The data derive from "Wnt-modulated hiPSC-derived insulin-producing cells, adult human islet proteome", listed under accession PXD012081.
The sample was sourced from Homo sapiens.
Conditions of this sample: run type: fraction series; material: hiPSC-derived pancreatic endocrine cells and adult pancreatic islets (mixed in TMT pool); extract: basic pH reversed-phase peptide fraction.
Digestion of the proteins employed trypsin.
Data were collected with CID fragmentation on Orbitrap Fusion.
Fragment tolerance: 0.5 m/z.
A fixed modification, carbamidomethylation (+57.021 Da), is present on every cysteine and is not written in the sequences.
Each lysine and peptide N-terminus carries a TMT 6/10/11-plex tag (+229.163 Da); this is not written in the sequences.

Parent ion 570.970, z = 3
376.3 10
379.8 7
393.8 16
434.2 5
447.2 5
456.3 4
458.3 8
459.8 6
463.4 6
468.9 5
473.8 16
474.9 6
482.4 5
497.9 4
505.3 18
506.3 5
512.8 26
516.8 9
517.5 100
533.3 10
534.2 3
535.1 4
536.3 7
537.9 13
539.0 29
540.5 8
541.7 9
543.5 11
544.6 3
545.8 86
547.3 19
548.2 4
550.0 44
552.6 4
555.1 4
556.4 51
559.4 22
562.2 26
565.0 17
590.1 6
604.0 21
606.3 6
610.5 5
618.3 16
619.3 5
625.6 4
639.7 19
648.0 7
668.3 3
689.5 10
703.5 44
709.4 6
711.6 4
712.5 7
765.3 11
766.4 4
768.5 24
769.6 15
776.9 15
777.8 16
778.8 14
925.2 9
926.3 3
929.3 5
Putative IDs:
- RLGTECFLAQMR | very high, 99%
Molecular formula: C70[13C]4H124N21[15N]O20S2; Calculated mass: 1709.8908 Da; Share of listed intensity explained: 34%; Backbone bonds with an ion: 7 of 11; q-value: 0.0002
Explained peaks: 434.2 y_3; 505.3 y_4; 618.3 y_5; 765.3 y_6; 463.4 y_7++; 556.4 b_3; 393.8 b_5++; 473.8 b_6++; 547.3 b_7++; 604.0 b_8++; 639.7 b_9++; 703.5 b_10++; 768.5 b_5-H2O; 565.0 p-H2O+++; 506.3 y_4 isotope; 619.3 y_5 isotope; 766.4 y_6 isotope; 769.6 b_5-H2O isotope